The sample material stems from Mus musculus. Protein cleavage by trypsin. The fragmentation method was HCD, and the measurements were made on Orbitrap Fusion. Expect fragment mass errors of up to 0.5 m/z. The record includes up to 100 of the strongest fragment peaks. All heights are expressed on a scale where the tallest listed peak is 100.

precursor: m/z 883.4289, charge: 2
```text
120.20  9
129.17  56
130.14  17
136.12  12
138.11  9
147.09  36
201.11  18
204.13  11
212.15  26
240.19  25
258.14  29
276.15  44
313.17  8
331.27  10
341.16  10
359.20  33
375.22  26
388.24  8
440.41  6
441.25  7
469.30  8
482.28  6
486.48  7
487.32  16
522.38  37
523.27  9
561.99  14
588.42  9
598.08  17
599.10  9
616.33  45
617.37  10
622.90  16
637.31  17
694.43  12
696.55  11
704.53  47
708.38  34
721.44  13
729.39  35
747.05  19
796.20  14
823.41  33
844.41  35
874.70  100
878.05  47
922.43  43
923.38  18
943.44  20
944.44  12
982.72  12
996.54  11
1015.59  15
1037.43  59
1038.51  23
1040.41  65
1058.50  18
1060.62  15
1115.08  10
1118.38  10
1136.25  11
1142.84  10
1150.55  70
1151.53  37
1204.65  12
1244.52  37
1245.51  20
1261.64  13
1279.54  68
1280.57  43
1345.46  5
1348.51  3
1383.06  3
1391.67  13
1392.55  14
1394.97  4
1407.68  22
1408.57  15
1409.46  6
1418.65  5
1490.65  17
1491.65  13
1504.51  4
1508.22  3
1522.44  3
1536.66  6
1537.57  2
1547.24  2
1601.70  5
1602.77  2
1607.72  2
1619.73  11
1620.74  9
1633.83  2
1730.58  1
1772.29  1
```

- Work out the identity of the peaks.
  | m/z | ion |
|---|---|
| 147.09 | y1 +K |
| 276.15 | y2 +E |
| 375.22 | y3 +V |
| 522.38 | y4 +F |
| 637.31 | y5 +D |
| 708.38 | y6 +A |
| 823.41 | y7 +D |
| 922.43 | y8 +V |
| 1037.43 | y9 +D |
| 1150.55 | y10 +L |
| 1279.54 | y11 +E |
| 1407.68 | y12 +K |
| 704.53 | y12²⁺ |
| 1536.66 | y13 +E |
| 1607.72 | y14 +A |
| 359.20 | b4 |
| 487.32 | b5 +K |
| 616.33 | b6 +E |
| 729.39 | b7 +L |
| 844.41 | b8 +D |
| 943.44 | b9 +V |
| 1058.50 | b10 +D |
| 1244.52 | b12 +AD |
| 622.90 | b12²⁺ |
| 1391.67 | b13 +F |
| 696.55 | b13²⁺ |
| 1490.65 | b14 +V |
| 1619.73 | b15 +E |
| 129.17 | y1-H2O |
| 258.14 | y2-H2O |
| 1261.64 | y11-H2O |
| 212.15 | b3-H2O |
| 341.16 | b4-H2O |
| 469.30 | b5-H2O |
| 1040.41 | b10-H2O |
| 1601.70 | b15-H2O |
| 874.70 | precursor-H2O²⁺ |
| 120.20 | immonium F |
| 523.27 | y4 iso1 |
| 617.37 | b6 iso1 |
| 923.38 | y8 iso1 |
| 944.44 | b9 iso1 |
| 1038.51 | y9 iso1 |
| 1151.53 | y10 iso1 |
| 1245.51 | b12 iso1 |
| 1280.57 | y11 iso1 |
| 1392.55 | b13 iso1 |
| 1408.57 | y12 iso1 |
| 1491.65 | b14 iso1 |
| 1537.57 | y13 iso1 |
| 1620.74 | b15 iso1 |

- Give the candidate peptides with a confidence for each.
  GTAEKELDVDADFVEK
ID confidence: very strong, 99%
Alternative assignments: n/a

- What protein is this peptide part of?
  Nuclear receptor-binding factor 2 (Nrbf2, Q8VCQ3), residues 209 to 224.

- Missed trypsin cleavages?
  No cut occurred after K5, so the count is 1.